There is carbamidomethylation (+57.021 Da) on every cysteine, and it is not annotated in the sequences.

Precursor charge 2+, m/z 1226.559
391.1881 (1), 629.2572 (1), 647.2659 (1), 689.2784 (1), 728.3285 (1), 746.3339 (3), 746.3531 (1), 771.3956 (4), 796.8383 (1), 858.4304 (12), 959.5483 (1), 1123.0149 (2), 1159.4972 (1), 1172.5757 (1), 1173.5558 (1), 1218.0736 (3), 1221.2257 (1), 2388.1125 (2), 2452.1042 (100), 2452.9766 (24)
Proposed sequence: EGM[+15.9949]AEIVCSSSLQWSPSPDSIR
Match probability: 60%
What each peak is: p 2452.1042, y8 858.4304, y7 771.3956, b7 746.3339, b7-H2O 728.3285, y10 1172.5757, b6-H2O 629.2572, b6 647.2659

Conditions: The protease used was trypsin. Tandem mass spectra were obtained on timsTOF Pro.